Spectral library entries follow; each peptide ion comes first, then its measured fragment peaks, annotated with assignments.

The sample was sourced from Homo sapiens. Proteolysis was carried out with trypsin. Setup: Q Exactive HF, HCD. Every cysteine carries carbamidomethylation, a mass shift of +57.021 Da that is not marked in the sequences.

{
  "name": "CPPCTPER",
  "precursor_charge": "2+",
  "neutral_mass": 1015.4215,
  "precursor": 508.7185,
  "msms": [[120.080,48],[129.102,150],[130.086,82],[133.043,230,"a1"],[136.075,210],[139.086,137],[147.112,139],[155.081,63],[158.092,45,"y1-NH3"],[167.081,112],[169.133,226],[171.112,263],[173.128,56],[175.118,261,"y1"],[192.101,146],[197.128,89],[199.107,211],[210.024,110],[212.084,55],[213.068,147],[230.095,201,"a2"],[237.122,88],[240.079,50,"b2-H2O"],[241.063,76],[247.106,50],[248.159,70],[249.159,44],[258.089,76,"b2"],[280.111,95],[296.062,45],[298.175,75],[308.104,55],[379.142,65],[380.176,187,"y6^2"],[385.211,54],[401.211,99,"y3"],[409.738,74],[428.701,372,"y7^2"],[449.260,49],[458.265,571],[486.775,84],[491.211,62],[499.709,71,"p-H2O^2"],[499.783,91],[502.260,107,"y4"],[517.344,130],[591.308,78],[632.371,89],[636.275,65],[662.289,169,"y5"],[690.378,57],[691.395,171],[701.393,65],[702.381,48],[707.310,187],[719.401,774],[759.341,1000,"y6"],[769.418,64],[800.460,49],[808.354,75],[817.442,46],[818.469,482],[856.396,54,"y7"],[915.518,80]]
}
P(correct): 99%

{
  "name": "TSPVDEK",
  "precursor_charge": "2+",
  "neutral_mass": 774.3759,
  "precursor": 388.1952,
  "msms": [[125.071,14],[129.102,203,"y1-H2O"],[130.086,102,"y1-NH3"],[143.081,275],[144.065,17],[145.060,75],[146.820,13],[147.112,176,"y1"],[157.096,52,"int SP-CO"],[159.912,13],[161.092,1000,"a2"],[161.104,15],[167.081,20,"int SP-H2O"],[169.133,310,"int PV-CO"],[171.076,19,"b2-H2O"],[175.118,64],[175.424,11],[185.091,28,"int SP"],[189.086,406,"b2"],[195.076,13],[196.107,36],[197.128,185,"int PV"],[215.101,16,"int VD"],[217.083,18,"int DE-CO"],[222.123,29],[224.102,29],[240.133,81],[240.170,24],[245.076,57,"int DE"],[258.114,25],[258.144,471,"a3"],[268.127,24,"b3-H2O"],[276.154,556,"y2"],[294.154,474,"y5^2"],[312.154,594,"int PVD"],[337.150,16],[337.669,23,"y6^2"],[344.148,13],[355.160,21],[356.145,11],[357.173,53],[373.169,41,"y3-H2O"],[374.156,32,"y3-NH3"],[391.181,485,"y3"],[399.184,30,"int SPVD"],[404.173,15],[413.202,93],[438.199,55],[441.197,203,"int PVDE"],[459.206,78],[490.249,286,"y4"],[500.231,28,"b5"],[528.227,13],[569.292,59,"y5-H2O"],[587.302,971,"y5"],[587.393,14],[674.332,70,"y6"]]
}
P(correct): 99%

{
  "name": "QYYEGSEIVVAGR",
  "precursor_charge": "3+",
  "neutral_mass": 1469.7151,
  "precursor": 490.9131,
  "msms": [[120.080,60],[129.102,46],[130.049,35],[136.075,381,"imm. Y"],[143.080,48],[158.091,124,"y1-NH3"],[161.091,53],[171.075,47],[171.113,39,"int VA"],[171.148,102],[173.127,39],[175.118,224,"y1"],[185.164,55],[187.143,53],[189.085,68],[197.127,39],[199.070,61],[199.145,64],[199.179,246],[215.112,118,"y2-NH3"],[215.137,43],[227.174,137],[232.139,120,"y2"],[247.107,98],[256.091,56],[264.133,65,"a2"],[265.114,35,"int YE-CO"],[274.121,45],[284.159,143],[286.149,119,"y3-NH3"],[292.128,57,"b2"],[293.110,87,"int YE"],[303.176,521,"y3"],[350.132,89,"int YEG"],[361.148,70],[363.198,77],[385.216,45,"y4-NH3"],[402.243,1000,"y4"],[419.223,100],[437.177,71,"b3-H2O"],[438.162,77,"b3-NH3"],[446.235,39],[455.188,69,"b3"],[478.228,47],[501.311,824,"y5"],[548.198,37],[566.294,255],[567.210,48,"b4-NH3"],[614.395,148,"y6"],[624.233,38],[641.284,158],[679.375,173],[692.261,44],[693.252,40],[710.272,62,"b6-H2O"],[711.262,41,"b6-NH3"],[750.356,41],[754.370,232],[792.458,124],[821.301,52],[839.315,160,"b7-H2O"],[857.326,121,"b7"],[867.452,41],[952.396,43,"b8-H2O"]]
}
P(correct): 99%

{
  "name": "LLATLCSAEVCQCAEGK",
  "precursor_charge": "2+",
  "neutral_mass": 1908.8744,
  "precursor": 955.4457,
  "msms": [[129.102,54,"y1-H2O"],[133.043,115,"imm. C(cam)"],[147.112,47,"y1"],[155.387,43],[173.091,121,"int AT"],[187.144,98,"int TL-CO"],[199.180,587,"a2"],[204.133,304,"y2"],[215.138,93,"int TL"],[227.174,829,"b2"],[268.164,394,"int LAT-H2O"],[274.120,77,"int LC"],[286.175,181,"int LAT"],[289.095,72,"int CQ"],[295.236,55],[298.211,247,"b3"],[310.211,101],[315.164,127,"y3-H2O"],[319.105,49,"int CSA"],[328.220,59],[333.175,142,"y3"],[353.253,63],[354.236,87],[366.273,44],[371.263,91,"a4"],[375.169,54,"int TLC"],[381.248,502,"b4-H2O"],[387.204,53],[399.258,361,"b4"],[404.212,194,"y4"],[423.297,65],[448.147,81,"int CSAE"],[449.125,47,"int CQC"],[449.311,55],[466.337,74],[467.322,59],[484.347,101,"a5"],[494.331,171,"b5-H2O"],[512.342,98,"b5"],[520.161,52,"int CQCA"],[541.275,62],[547.217,77,"y5-NH3"],[564.242,394,"y5"],[649.201,79],[654.362,55,"b6-H2O"],[674.294,60,"y6-H2O"],[675.273,134,"y6-NH3"],[692.299,187,"y6"],[699.768,46,"y12^2"],[748.273,60],[835.304,115,"y7-NH3"],[852.329,830,"y7"],[951.397,531,"y8"],[1062.428,72,"y9-H2O"],[1080.439,477,"y9"],[1151.477,458,"y10"],[1220.500,58,"y11-H2O"],[1238.508,738,"y11"],[1380.532,68,"y12-H2O"],[1381.516,123,"y12-NH3"],[1398.538,1000,"y12"],[1511.626,309,"y13"],[1612.674,189,"y14"],[1683.698,144,"y15"]]
}
P(correct): 99%

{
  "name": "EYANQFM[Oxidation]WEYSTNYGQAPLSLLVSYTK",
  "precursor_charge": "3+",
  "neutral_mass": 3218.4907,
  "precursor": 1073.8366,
  "msms": [[120.080,46,"imm. F"],[124.512,44],[129.102,53,"y1-H2O"],[136.075,331,"imm. Y"],[147.112,60,"y1"],[159.091,59,"imm. W"],[183.149,128,"int PL-CO"],[186.087,112,"int AN"],[211.143,82,"int PL"],[216.097,49,"int TN"],[243.108,65,"int NQ"],[247.107,41],[248.160,123,"y2"],[250.118,65,"int NY-CO"],[257.123,50,"int GQA"],[265.117,133,"a2"],[278.112,59,"int NY"],[280.165,49,"int PLS-H2O"],[293.111,80,"b2"],[295.109,41,"int FM[Oxidation]"],[298.174,89,"int PLS"],[316.128,78,"int WE"],[334.120,41,"int M[Oxidation]W"],[346.138,54,"b3-H2O"],[349.149,83,"int YAN"],[393.252,54],[411.219,61,"y3"],[460.179,41,"b4-H2O"],[463.161,57,"int M[Oxidation]WE"],[466.189,65,"int YSTN"],[498.253,355,"y4"],[524.343,110,"int PLSLL"],[560.830,120,"y10^2"],[588.238,105,"b5-H2O"],[589.225,65,"b5-NH3"],[597.322,188,"y5"],[606.247,74,"b5"],[608.243,41],[610.235,49],[623.409,82,"int PLSLLV"],[629.250,41],[710.407,188,"y6"],[735.308,92,"b6-H2O"],[736.292,73,"b6-NH3"],[753.310,54,"b6"],[823.492,98,"y7"],[882.334,62,"b7-H2O"],[883.330,79,"b7-NH3"],[900.349,90,"b7"],[910.521,237,"y8"],[1023.618,69,"y9"],[1041.207,41],[1046.870,194],[1047.851,50],[1069.401,54,"b8-NH3"],[1086.421,74,"b8"],[1102.650,42,"y10-H2O"],[1120.656,1000,"y10"],[1191.694,326,"y11"],[1198.452,48,"b9-NH3"],[1215.467,96,"b9"],[1319.757,66,"y12"],[1376.772,255,"y13"],[1539.839,62,"y14"]]
}
P(correct): 99%